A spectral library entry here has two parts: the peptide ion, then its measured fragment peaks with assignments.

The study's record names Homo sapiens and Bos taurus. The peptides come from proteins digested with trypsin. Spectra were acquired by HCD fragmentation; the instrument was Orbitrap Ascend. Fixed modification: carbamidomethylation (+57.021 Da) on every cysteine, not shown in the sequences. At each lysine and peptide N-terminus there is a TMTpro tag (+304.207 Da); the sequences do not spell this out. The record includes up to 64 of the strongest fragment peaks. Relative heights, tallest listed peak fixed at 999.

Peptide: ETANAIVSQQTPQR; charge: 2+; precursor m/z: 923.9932
173.149	19	?
175.117	83	y1
187.991	56	?
188.101	29	?
226.116	16	?
230.167	71	?
304.159	20	?
305.214	19	tag ion
383.206	55	y3-NH3
400.225	59	y3
406.252	17	?
433.218	17	?
434.251	108	b1
501.278	21	y4
535.301	42	b2
596.771	15	?
597.275	23	?
606.335	37	b3
654.265	15	?
720.382	45	b4
721.405	14	?
757.399	24	y6
760.350	22	?
763.425	14	a5
791.421	70	b5
792.405	17	?
844.432	72	y7
895.490	14	?
901.509	20	?
901.980	88	?
902.468	65	?
902.947	24	?
904.504	91	b6
905.493	19	?
906.448	23	?
914.479	23	?
914.953	115	?
915.466	200	?
943.492	83	y8
947.409	13	?
1003.553	78	?
1056.555	49	?
1090.608	20	b8
1127.612	40	y10
1193.566	14	?
1241.652	52	y11
1312.701	57	y12
1313.583	17	?
1346.721	20	b10
1413.730	125	y13
1447.765	40	b11
1448.699	21	?
1542.696	28	?
1543.740	28	?
1617.842	60	?
1647.849	52	?
1672.838	19	?
1673.832	36	?
1674.858	80	?
1675.824	38	?
1690.930	39	?
1691.855	999	?
1720.852	56	?
1721.913	30	?
Estimated probability: 99%

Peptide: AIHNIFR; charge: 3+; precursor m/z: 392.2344
150.099	42	?
158.092	35	y1-NH3
173.147	125	?
175.118	130	y1
179.096	38	?
200.137	68	?
230.168	999	?
248.190	63	?
305.146	36	?
305.214	488	tag ion
313.698	61	b3²⁺
343.684	77	y5²⁺
348.248	71	a1
370.717	55	b4²⁺
376.250	369	b1
435.269	95	y3
489.332	342	b2
510.275	45	?
532.274	49	y4-NH3
549.307	269	y4
550.298	50	?
686.362	82	y5
687.375	36	?
1033.374	38	?
Estimated probability: 99%